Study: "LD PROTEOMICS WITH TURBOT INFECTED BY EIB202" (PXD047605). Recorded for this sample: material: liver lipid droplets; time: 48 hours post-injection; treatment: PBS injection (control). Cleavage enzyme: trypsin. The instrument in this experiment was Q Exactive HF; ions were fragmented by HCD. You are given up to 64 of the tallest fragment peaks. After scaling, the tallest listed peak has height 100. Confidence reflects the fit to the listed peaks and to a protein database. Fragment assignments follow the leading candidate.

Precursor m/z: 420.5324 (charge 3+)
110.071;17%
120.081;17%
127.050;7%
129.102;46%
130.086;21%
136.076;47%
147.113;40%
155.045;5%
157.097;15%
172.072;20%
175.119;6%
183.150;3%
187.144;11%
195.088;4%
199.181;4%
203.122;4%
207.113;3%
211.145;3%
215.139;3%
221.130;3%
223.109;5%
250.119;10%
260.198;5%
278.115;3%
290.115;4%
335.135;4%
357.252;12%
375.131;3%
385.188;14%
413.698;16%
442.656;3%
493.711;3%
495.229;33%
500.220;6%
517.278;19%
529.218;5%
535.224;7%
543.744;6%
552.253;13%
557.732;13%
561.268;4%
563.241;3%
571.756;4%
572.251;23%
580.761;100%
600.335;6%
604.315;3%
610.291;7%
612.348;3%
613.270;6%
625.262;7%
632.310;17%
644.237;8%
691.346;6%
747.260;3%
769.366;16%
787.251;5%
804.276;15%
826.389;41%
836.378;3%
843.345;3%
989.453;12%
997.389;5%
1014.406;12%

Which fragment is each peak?
110.071 immonium H, 129.102 a(2)+, 130.086 y(1)-NH3+, 136.076 immonium Y, 147.113 y(1)+, 157.097 b(2)+, 172.072 internal GN, 183.150 internal PL-CO, 195.088 internal GH, 211.145 internal PL, 250.119 internal NY-CO, 260.198 y(2)+, 278.115 internal NY, 335.135 internal GNY, 357.252 y(3)+, 385.188 y(6)++, 413.698 y(7)++, 495.229 y(8)++, 517.278 y(4)+, 543.744 y(9)-NH3++, 552.253 y(9)++, 571.756 y(10)-H2O++, 572.251 y(10)-NH3++, 580.761 y(10)++, 632.310 y(5)+, 769.366 y(6)+, 826.389 y(7)+, 989.453 y(8)+

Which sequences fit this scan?
VGNYGHDC[Carbamidomethyl]PLK, secure, 99%

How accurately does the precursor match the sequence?
The calculated m/z comes out at 420.5328, for an error of -0.9 ppm.